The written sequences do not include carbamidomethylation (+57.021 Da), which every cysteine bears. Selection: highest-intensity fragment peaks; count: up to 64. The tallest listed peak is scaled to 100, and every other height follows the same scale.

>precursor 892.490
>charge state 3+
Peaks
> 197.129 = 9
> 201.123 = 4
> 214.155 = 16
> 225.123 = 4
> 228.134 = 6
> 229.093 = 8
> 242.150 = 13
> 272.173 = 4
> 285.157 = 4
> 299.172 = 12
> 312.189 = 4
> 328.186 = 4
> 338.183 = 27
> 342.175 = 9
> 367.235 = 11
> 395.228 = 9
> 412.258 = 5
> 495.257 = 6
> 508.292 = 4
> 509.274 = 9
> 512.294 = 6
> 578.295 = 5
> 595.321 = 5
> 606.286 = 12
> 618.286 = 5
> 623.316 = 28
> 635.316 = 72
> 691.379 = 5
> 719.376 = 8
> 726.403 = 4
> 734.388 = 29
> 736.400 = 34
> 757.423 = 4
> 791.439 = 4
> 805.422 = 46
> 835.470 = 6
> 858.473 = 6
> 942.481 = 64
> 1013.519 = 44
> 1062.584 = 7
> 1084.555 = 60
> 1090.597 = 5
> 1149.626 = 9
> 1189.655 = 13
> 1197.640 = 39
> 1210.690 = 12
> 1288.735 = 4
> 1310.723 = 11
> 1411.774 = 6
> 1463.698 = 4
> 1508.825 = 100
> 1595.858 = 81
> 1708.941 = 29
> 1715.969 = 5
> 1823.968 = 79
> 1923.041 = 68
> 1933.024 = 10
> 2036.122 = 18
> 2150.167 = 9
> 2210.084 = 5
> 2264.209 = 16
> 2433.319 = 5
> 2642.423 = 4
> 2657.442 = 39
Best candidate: QLGLNNLVDISPTLLAAHAVPAEYR
Probability correct: 99%
Modifications: none | Molecular formula: C120H195N33O36 | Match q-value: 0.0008 | Protein's organism: Enterobacter cloacae | Neutral mass: 2674.448 Da | Order not shown by the fragments: Q1-L2, P21-E23, Y24-R25
Interpreted peaks: 338.183 [y2] | 635.316 [y5] | 734.388 [y6] | 805.422 [y7] | 942.481 [y8] | 1013.519 [y9] | 1084.555 [y10] | 1197.640 [y11] | 1310.723 [y12] | 1411.774 [y13] | 1508.825 [y14] | 1595.858 [y15] | 1708.941 [y16] | 1823.968 [y17] | 1923.041 [y18] | 2036.122 [y19] | 2150.167 [y20] | 2264.209 [y21] | 242.150 [b2] | 299.172 [b3] | 412.258 [b4] | 618.286 [y5-NH3] | 225.123 [b2-NH3] | 395.228 [b4-NH3] | 508.292 [b5-H2O] | 509.274 [b5-NH3] | 623.316 [b6-NH3] | 736.400 [b7-NH3] | 835.470 [b8-NH3] | 1149.626 [b11-H2O] | 1715.969 [b17-H2O] | 214.155 [a2] | 197.129 [VP internal] | 201.123 [IS internal] | 228.134 [LN internal] | 229.093 [NN internal] | 285.157 [GLN internal] | 328.186 [LVD internal]

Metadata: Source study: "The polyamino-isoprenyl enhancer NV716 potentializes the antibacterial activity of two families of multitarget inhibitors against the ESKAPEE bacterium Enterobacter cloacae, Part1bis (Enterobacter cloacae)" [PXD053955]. The sample material stems from Enterobacter cloacae. Experimental condition: strain: ATCC 23355; material: cell lysate; extract: streptavidin enrichment of click-labelled proteins. Digest: trypsin. The data come from Q Exactive Plus. Note that fragments of known charge are reported as if singly charged.